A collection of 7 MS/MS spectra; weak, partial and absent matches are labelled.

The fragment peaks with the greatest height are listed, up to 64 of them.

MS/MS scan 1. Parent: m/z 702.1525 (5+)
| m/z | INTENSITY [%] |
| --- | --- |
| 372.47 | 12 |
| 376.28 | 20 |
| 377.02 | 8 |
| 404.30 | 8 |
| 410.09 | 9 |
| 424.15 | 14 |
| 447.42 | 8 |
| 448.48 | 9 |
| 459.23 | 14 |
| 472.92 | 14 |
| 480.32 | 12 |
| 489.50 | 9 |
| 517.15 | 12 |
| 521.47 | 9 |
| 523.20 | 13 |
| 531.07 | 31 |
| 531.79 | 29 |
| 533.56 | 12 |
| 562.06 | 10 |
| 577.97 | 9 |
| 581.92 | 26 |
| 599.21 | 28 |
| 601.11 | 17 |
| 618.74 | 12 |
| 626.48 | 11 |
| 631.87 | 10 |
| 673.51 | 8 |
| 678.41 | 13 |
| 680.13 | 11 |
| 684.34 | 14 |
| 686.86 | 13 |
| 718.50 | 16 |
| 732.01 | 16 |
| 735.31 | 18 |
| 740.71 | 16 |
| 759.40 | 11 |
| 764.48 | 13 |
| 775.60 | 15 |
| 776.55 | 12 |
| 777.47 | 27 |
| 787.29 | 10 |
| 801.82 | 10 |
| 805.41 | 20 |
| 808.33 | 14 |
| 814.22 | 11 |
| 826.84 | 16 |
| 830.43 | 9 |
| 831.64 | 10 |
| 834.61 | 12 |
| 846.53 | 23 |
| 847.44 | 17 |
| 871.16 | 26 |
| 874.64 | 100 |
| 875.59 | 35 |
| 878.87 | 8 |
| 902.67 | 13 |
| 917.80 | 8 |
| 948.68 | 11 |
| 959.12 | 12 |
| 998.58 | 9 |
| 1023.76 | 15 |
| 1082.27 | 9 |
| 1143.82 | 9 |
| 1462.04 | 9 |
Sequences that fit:
1. (+229.16)-LGS(+79.97)PVANLVTEAPTVPVALS(+79.97)PGEAANQEASAR picked at isotope +1 | likely
Peak labels: 404.30 (y4+); 459.23 (y9++); 684.34 (y13++); 834.61 (b6+); 846.53 (y8+); 874.64 (y17++)

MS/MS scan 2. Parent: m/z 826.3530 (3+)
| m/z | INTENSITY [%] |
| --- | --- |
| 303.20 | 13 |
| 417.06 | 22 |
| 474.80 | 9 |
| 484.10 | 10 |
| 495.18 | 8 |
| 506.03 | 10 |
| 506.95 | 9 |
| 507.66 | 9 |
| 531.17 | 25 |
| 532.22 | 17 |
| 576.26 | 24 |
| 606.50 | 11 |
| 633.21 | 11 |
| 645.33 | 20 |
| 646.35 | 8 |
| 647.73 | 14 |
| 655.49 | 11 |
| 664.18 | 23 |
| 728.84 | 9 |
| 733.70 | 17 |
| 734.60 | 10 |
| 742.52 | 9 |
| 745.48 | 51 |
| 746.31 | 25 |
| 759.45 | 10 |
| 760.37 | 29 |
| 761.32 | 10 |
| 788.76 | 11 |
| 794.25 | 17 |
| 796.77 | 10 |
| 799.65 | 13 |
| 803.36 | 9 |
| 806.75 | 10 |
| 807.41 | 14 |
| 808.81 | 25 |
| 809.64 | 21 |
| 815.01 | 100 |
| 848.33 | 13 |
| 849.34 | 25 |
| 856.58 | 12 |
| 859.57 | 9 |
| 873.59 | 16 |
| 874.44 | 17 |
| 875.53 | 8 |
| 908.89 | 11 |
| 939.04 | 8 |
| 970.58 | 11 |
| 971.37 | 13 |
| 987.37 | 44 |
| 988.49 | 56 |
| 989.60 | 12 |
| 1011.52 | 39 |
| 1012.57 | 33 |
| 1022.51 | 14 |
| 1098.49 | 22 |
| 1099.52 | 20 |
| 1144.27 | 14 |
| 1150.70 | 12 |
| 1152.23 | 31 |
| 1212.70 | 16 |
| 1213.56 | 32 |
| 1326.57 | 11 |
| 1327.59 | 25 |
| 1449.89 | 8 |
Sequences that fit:
1. (+229.16)-QM(+15.99)DNNYSNNYNNNNN(+0.98)NQR | long shot
2. (+229.16)-QM(+15.99)DNNYSNNYNNN(+0.98)NNNQR | long shot
3. (+229.16)-QM(+15.99)DNNYSNNYNNNN(+0.98)NNQR | long shot
4. (+229.16)-QM(+15.99)DNNYSNNYNNNNNN(+0.98)QR | long shot
These differ only in where the modification sits.
Peak labels (top candidate): 303.20 (y2+); 576.26 (y9++); 633.21 (y10++); 646.35 (y5+); 733.70 (y12++); 745.48 (b10++); 760.37 (y6+); 761.32 (y6+ 13C); 848.33 (b5+); 859.57 (b12++); 874.44 (y7+); 875.53 (y7+ 13C); 987.37 (y16++); 988.49 (y8+); 989.60 (y8+ 13C); 1011.52 (b6+); 1098.49 (b7+); 1152.23 (b17++); 1326.57 (b9+)

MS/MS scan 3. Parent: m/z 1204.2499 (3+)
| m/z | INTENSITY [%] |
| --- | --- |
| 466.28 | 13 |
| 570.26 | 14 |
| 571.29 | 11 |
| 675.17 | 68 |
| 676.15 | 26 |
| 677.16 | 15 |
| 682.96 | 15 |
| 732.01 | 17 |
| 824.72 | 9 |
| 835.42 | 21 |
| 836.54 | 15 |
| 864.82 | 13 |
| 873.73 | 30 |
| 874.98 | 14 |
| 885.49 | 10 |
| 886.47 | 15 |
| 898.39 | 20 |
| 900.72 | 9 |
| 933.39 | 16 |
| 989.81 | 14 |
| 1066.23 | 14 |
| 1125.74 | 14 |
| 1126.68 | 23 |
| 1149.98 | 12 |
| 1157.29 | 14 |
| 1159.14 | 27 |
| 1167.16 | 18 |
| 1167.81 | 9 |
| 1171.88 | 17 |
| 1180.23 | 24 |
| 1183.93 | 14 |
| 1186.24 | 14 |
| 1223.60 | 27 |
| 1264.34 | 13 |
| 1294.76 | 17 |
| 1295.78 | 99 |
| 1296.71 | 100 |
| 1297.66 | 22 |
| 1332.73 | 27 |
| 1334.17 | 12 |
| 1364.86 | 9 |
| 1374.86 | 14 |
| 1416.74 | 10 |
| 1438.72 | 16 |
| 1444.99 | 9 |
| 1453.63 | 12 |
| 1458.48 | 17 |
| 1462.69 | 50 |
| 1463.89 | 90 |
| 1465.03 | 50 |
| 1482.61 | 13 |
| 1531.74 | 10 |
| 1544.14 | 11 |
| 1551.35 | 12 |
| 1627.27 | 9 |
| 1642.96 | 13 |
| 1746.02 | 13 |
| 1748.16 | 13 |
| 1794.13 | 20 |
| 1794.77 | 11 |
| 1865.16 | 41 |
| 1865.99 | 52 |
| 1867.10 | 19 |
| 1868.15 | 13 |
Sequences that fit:
1. (+229.16)-YEEAGSTN(+0.98)TLPTSNVAPSVPAAGGGS(+79.97)PIPSGTASR | likely
2. (+229.16)-YEEAGSTNTLPTSN(+0.98)VAPSVPAAGGGS(+79.97)PIPSGTASR | long shot
Peak labels (top candidate): 682.96 (y16-H3PO4++); 732.01 (y16++); 824.72 (y19-H3PO4++ or y18++); 873.73 (y19++); 885.49 (y9+); 1066.23 (b19-H2O++); 1159.14 (b21++); 1171.88 (precursor-H3PO4+++); 1223.60 (y13+); 1294.76 (y14+); 1296.71 (b10+); 1297.66 (b10+ 13C); 1416.74 (y30++); 1462.69 (y16+); 1746.02 (y19+); 1865.99 (b16+); 1867.10 (b16+ 13C)

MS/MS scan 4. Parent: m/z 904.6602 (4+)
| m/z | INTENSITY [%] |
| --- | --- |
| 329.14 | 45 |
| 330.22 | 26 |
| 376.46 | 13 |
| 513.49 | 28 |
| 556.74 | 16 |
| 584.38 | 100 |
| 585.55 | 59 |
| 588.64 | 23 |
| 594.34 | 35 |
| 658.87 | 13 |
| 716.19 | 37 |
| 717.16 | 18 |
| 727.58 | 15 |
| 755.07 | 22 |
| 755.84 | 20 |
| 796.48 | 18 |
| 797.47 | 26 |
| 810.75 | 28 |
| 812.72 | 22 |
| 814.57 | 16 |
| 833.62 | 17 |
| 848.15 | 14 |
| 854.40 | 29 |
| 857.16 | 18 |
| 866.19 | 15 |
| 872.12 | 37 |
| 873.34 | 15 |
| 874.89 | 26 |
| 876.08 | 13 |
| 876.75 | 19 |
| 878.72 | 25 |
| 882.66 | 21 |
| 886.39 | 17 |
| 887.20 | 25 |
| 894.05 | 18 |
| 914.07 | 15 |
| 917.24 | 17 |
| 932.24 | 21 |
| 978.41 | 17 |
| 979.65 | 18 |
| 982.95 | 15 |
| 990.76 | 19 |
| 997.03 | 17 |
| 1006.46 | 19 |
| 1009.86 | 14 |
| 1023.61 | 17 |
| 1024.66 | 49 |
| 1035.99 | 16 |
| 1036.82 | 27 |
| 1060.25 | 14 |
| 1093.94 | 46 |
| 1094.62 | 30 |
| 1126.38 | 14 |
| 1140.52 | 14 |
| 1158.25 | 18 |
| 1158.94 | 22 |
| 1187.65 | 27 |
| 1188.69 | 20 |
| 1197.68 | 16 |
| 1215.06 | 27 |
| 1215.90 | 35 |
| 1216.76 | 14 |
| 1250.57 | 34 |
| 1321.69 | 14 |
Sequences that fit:
1. (+229.16)-VPSAPDGGNYNEDDEDSNGYDN(+0.98)ADVNK(+229.16)ER | toss-up
2. (+229.16)-VPSAPDGGNYNEDDEDSN(+0.98)GYDNADVNK(+229.16)ER | long shot
3. (+229.16)-VPSAPDGGNYNEDDEDSNGYDNADVN(+0.98)K(+229.16)ER | long shot
These differ only in where the modification sits.
Peak labels (top candidate): 329.14 (b1+); 513.49 (b3+); 584.38 (b4+); 588.64 (y8++); 594.34 (b10++); 716.19 (b12++); 727.58 (y10++); 796.48 (b6+); 810.75 (y19+++); 914.07 (y14++); 978.41 (y15++); 1024.66 (b9+); 1035.99 (y16++); 1093.94 (y17++); 1158.25 (y18++); 1187.65 (b10+); 1188.69 (b10+ 13C); 1215.06 (y19++)

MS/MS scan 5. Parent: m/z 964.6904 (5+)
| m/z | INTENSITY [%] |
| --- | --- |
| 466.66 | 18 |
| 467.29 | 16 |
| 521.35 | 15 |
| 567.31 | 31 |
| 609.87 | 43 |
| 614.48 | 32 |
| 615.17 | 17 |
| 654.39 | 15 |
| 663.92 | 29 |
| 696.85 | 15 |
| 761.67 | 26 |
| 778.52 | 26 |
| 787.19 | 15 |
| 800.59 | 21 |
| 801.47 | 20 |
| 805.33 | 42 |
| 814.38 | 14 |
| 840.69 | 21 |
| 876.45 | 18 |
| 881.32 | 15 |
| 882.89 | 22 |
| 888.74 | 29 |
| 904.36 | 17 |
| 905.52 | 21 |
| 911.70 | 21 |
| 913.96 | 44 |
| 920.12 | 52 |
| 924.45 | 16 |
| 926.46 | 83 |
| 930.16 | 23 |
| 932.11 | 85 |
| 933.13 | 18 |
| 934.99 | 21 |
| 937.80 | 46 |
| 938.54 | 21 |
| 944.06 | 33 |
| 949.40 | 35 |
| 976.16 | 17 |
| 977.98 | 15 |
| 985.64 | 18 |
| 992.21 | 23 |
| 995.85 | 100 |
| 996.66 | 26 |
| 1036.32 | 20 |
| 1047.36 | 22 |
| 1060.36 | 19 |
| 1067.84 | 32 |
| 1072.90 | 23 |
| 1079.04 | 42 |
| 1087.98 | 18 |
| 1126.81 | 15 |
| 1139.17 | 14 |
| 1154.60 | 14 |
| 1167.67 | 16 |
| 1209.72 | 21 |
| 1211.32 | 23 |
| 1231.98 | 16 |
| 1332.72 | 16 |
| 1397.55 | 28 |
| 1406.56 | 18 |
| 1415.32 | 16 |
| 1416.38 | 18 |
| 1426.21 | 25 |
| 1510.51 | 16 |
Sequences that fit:
1. (+229.16)-NNSQQSTGTVASTGTTPS(+79.97)K(+229.16)ENEAPAAAASDSTGETPTK(+229.16)K(+229.16) picked at isotope +1 | long shot
2. (+229.16)-NNSQQSTGTVASTGTT(+79.97)PSK(+229.16)ENEAPAAAASDSTGETPTK(+229.16)K(+229.16) picked at isotope +1 | long shot
3. (+229.16)-NNS(+79.97)QQSTGTVASTGTTPSK(+229.16)ENEAPAAAASDSTGETPTK(+229.16)K(+229.16) picked at isotope +1 | long shot
4. (+229.16)-NNSQQST(+79.97)GTVASTGTTPSK(+229.16)ENEAPAAAASDSTGETPTK(+229.16)K(+229.16) picked at isotope +1 | long shot
These differ only in where the modification sits.
Peak labels (top candidate): 609.87 (y7++); 761.67 (y10++); 805.33 (y11++); 840.69 (y12++); 911.70 (y14++); 995.85 (y16++); 1139.17 (y27+++); 1415.32 (b23++)

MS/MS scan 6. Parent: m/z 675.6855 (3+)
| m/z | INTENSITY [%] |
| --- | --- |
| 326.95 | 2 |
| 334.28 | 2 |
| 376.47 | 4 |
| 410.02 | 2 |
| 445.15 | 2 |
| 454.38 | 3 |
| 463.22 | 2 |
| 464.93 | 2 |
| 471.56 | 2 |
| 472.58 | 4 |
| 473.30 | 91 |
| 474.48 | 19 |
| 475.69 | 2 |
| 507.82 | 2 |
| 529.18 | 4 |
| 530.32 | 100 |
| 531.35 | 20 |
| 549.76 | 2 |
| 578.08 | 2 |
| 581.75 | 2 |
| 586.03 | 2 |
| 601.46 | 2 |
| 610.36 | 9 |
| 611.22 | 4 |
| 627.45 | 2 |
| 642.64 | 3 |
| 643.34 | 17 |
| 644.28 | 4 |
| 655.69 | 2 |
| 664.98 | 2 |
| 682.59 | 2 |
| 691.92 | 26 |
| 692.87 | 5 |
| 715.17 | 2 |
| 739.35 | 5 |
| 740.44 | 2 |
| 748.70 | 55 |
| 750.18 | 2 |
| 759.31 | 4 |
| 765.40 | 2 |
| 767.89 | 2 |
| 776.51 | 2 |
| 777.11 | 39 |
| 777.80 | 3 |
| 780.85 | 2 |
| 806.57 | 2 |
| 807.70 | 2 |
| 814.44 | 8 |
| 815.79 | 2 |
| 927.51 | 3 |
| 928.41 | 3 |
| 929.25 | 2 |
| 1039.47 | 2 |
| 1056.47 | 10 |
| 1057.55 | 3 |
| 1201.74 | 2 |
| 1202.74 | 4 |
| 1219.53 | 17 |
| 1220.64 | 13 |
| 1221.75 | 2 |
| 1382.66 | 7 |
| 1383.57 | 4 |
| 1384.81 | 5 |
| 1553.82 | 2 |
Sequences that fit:
1. QENVEDVLEYYLGPK(+229.16) | near certain
Elemental formula: C89[13C]4H142N19[15N]O30
Explained intensity: 81%
Peak labels: 473.30 (y2+); 474.48 (y2+ 13C); 530.32 (y3+); 531.35 (y3+ 13C); 610.36 (b10++); 643.34 (y4+); 644.28 (y4+ 13C); 691.92 (b11++); 739.35 (b12-H2O++); 748.70 (b12++); 777.11 (b13++); 777.80 (y11++); 806.57 (y5+); 814.44 (b7+); 927.51 (b8+); 1056.47 (b9+); 1057.55 (b9+ 13C); 1219.53 (b10+); 1220.64 (b10+ 13C); 1382.66 (b11+); 1383.57 (b11+ 13C)

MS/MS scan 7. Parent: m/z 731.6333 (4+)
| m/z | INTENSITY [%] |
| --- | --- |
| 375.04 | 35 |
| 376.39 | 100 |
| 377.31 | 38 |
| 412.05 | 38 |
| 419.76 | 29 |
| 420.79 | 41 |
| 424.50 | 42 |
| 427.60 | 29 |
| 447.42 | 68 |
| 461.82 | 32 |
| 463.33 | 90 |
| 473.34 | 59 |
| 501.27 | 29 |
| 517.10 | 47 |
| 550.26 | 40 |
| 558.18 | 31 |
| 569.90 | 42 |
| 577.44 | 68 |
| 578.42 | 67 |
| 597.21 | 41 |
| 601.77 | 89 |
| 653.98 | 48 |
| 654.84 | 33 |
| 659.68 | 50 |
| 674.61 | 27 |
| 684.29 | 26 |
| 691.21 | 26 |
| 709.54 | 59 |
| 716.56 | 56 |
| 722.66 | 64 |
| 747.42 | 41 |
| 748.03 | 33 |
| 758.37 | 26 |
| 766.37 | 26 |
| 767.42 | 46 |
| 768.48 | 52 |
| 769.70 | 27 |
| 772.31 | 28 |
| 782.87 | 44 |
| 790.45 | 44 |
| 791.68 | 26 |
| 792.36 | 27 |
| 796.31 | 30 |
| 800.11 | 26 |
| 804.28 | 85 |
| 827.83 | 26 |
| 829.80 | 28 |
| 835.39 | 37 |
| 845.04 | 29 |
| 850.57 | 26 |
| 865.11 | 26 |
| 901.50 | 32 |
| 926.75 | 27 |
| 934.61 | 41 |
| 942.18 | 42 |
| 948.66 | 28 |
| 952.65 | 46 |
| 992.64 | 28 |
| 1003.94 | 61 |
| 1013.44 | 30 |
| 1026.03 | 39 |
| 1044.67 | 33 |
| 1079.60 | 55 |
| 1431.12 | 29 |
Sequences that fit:
1. (+229.16)-GYM(+15.99)GIATDFDLQGDYILQVNSK(+229.16) picked at isotope +1 | very likely
Elemental formula: C125[13C]8H206N28[15N]2O41S
Explained intensity: 22%
Peak labels: 376.39 (y1+); 419.76 (b6++); 463.33 (y2+); 577.44 (y3+); 597.21 (b3+); 747.42 (y11++); 767.42 (b5+); 804.28 (y12++ or y5+); 992.64 (y15++); 1003.94 (b16++)

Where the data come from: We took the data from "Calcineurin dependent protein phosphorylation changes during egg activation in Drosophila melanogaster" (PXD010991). Source species: Drosophila melanogaster. Recorded for this sample: material: mature oocytes and activated unfertilized eggs (mixed in TMT set); extract: global proteome (high-pH reversed-phase fractions combined); mixed conditions: control and calcineurin-perturbed germline, oocyte and activated egg. The proteins had been digested by trypsin. Acquisition instrument: Orbitrap Fusion. Fragment tolerance: 0.5 m/z.